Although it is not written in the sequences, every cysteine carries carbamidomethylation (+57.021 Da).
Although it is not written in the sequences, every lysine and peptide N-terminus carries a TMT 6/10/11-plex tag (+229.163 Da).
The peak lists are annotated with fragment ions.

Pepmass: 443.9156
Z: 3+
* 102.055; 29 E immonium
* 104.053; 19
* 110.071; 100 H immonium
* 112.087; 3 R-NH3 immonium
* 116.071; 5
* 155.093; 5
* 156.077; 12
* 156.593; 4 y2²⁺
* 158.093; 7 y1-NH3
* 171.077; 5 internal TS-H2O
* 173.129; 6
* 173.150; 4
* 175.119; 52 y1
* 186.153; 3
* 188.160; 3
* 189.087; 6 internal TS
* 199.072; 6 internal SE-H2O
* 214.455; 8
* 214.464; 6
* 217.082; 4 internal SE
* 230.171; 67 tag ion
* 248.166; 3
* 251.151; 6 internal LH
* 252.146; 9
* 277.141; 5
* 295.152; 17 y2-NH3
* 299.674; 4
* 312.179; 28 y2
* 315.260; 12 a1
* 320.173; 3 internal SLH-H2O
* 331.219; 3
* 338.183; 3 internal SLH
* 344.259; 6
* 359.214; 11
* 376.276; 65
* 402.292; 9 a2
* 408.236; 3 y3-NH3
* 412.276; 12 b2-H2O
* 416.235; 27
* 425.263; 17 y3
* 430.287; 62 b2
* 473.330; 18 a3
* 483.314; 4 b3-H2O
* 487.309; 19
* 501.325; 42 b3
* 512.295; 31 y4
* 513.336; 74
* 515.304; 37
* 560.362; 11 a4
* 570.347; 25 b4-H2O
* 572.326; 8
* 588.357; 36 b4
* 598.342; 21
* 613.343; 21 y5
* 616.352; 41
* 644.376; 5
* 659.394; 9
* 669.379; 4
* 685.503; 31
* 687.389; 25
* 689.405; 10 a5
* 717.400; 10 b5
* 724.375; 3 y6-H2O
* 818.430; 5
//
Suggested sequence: LSASETSLHR, probability 0.99
Modified residues: only the fixed ones | Formula: C53[13C]4H97N16[15N]O19 | Precursor mass error: -0.1 ppm | Bond coverage: 8 of 9 | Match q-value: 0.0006 | Source protein: Early endosome antigen 1 (EEA1, Q15075) | Position in protein: 353-362 | Neutral mass: 1328.725 Da | Residues the ladder does not order: L1-S2

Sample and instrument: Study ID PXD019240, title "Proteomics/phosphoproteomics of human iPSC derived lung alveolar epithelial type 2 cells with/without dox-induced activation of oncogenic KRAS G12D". In terms of species, the sample is from Homo sapiens. Conditions of this sample: strain: iPSC line with NKX2-1 GFP and SFTPC tdTomato reporters; material: iPSC-derived alveolar epithelial type 2 cells; genotype: doxycycline-inducible KRAS G12D in AAVS1; extract: whole proteome; tmt mix: doxycycline vs vehicle. Protease for the digest: trypsin. Recorded on Q Exactive HF-X. Where isotope peaks gave a fragment's charge, it was converted to its singly charged m/z.